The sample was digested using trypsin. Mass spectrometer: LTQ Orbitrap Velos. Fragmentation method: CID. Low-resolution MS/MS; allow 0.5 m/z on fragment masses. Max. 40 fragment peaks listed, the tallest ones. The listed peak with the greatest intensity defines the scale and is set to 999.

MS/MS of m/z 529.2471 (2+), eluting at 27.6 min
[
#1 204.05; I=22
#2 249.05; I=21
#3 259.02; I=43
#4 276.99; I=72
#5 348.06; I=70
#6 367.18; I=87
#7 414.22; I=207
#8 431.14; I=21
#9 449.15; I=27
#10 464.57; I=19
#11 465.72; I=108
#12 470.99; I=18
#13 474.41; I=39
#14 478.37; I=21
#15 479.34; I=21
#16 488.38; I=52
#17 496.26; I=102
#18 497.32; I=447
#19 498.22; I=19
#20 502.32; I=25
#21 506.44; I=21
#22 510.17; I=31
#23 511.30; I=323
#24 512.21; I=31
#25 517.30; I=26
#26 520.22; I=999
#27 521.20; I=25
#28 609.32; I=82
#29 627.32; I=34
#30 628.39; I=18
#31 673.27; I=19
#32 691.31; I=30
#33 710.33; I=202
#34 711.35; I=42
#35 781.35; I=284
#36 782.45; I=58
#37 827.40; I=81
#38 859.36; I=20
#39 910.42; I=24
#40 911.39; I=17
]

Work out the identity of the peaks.
520.22 is p-H2O++, 781.35 is y7, 710.33 is y6, 496.26 is y4, 367.18 is y3, 609.32 is y5, 276.99 is b2, 348.06 is b3, 782.45 is y7 13C, 259.02 is b2-H2O, 711.35 is y6 13C, 691.31 is b6, 449.15 is b4, 910.42 is y8, 204.05 is y2, 249.05 is a2, 431.14 is b4-H2O, 673.27 is b6-H2O, 911.39 is b8

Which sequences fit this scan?
M[Oxidation]EATIEYGK, 99%

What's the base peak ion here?
m/z 520.22 = p-H2O++; the whole peptide after loss of water.